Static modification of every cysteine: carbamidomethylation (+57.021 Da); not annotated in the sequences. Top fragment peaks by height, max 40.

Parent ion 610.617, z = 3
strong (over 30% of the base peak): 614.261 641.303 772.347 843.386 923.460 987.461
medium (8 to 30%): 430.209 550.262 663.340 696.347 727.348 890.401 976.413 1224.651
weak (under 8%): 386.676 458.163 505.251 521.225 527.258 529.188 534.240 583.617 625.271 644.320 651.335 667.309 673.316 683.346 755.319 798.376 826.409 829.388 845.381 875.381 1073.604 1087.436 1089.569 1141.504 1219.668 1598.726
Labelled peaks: b6++ (386.68) | b3 (430.21) | b4 (527.26) | y4-CH4SO (550.26) | y4 (614.26) | b5 (641.30) | y5 (727.35) | b6-NH3 (755.32) | b6 (772.35) | y6-CH4SO (826.41) | b7 (843.39) | y6 (890.40) | y7-CH4SO (923.46) | y7 (987.46)
Best hit: KWDPNMAPYIYM(ox)ER
Probability correct: 99%
Share of listed intensity explained: 73%; From protein: Small ribosomal subunit protein uS2 (rpsB, A5FJG9); Location: 23-36; Taxon: Flavobacterium johnsoniae

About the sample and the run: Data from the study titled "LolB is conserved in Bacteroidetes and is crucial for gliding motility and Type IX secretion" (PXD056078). Sample from Flavobacterium johnsoniae. The digestion used trypsin. Recorded on timsTOF Pro.